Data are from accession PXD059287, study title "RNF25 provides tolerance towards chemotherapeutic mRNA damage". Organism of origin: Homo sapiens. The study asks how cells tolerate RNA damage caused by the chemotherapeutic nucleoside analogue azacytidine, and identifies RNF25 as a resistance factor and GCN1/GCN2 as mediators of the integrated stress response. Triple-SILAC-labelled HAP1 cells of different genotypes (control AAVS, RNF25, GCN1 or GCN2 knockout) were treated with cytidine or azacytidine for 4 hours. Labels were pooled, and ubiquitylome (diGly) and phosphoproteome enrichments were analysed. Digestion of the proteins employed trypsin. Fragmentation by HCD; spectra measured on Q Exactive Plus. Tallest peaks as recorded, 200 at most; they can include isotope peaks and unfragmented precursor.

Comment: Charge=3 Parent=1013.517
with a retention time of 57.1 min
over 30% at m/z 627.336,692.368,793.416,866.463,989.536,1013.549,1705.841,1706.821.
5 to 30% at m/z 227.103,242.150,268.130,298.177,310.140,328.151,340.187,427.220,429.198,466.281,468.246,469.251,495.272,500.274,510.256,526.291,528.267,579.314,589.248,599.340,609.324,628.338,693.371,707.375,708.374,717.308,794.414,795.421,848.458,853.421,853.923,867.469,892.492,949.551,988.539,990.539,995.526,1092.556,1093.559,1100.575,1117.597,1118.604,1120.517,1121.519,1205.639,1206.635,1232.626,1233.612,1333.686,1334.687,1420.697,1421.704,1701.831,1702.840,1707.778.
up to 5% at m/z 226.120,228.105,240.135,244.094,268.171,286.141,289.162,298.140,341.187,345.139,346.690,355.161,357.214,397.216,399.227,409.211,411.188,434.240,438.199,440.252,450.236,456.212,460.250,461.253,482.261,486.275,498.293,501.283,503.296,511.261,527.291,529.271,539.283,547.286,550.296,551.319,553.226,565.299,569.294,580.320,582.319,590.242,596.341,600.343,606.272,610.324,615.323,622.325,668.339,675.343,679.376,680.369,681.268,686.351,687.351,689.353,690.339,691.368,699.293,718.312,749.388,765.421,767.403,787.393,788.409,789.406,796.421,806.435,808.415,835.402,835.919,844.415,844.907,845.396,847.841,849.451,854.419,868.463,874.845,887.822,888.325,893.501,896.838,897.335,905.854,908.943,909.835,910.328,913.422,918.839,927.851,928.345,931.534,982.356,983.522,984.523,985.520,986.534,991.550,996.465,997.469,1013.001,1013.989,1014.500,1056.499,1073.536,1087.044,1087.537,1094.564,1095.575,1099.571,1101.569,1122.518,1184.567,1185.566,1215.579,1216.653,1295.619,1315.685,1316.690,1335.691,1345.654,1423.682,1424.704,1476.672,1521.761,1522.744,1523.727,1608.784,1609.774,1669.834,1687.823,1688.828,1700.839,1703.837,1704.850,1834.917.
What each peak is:
ion	m/z
y9	989.54
y6	692.37
b6	627.34
b9	866.46
y7	793.42
int PE	227.10
b5	528.27
int PELQ	468.25
y9 isotope	990.54
b5-H2O	510.26
y10	1117.60
b9 isotope	867.47
b11	1092.56
y11	1232.63
b6-H2O	609.32
y16++	853.42
y6 isotope	693.37
b6 isotope	628.34
int PEL	340.19
y13	1420.70
int PSTSTD	589.25
b8	795.42
int PETVV	526.29
b3	328.15
b9-H2O	848.46
int PST-H2O	268.13
b4	429.20
y16++ isotope	853.92
int PVT	298.18
int PAAPEL	579.31
a6	599.34
y7 isotope	794.41
y9++	495.27
y10 isotope	1118.60
int PETV	427.22
y10-NH3	1100.58
a5	500.27
int PELQ isotope	469.25
y8	892.49
b12	1205.64
b3-H2O	310.14
int LQ	242.15
y13 isotope	1421.70
b11 isotope	1093.56
b12 isotope	1206.64
y14	1521.76
b5 isotope	529.27
y15	1608.78
b5-H2O isotope	511.26
b4-H2O	411.19
y2	268.17
b8 isotope	796.42
int PELQP	565.30
int PE isotope	228.11
b13-H2O	1315.69
b6-H2O isotope	610.32
int PST	286.14
y10-H2O++	550.30
int PAA	240.14
y10-NH3 isotope	1101.57
b11 2nd isotope	1094.56
int PETVV isotope	527.29
y16-H2O++	844.42
y16++ 2nd isotope	854.42
int PAAPEL isotope	580.32
y6-NH3	675.34
y6++	346.69
int DQ	244.09
b13-H2O isotope	1316.69
y9 2nd isotope	991.55
y17-NH3++	908.94
y20++ isotope	1087.54
int APE	298.14
y7++	397.22
int QP	226.12
a6 isotope	600.34
y20++	1087.04
b11 3rd isotope	1095.58
int TDQ	345.14
y8 isotope	893.50
Hits:
* TPETVVPAAPELQPSTSTDQPVTPEPTSR[Label:13C(6)] 0.99
Mods: a heavy SILAC label on R29; Elemental formula: C124[13C]6H210N34O49; Theoretical neutral mass: 3037.5187 Da; Matched intensity: 54%; Neutral mass: 3037.529 Da; Order not shown by the fragments: T1-E3, P7-A8, P10-E11, S17-T18, P24-T27, S28-R29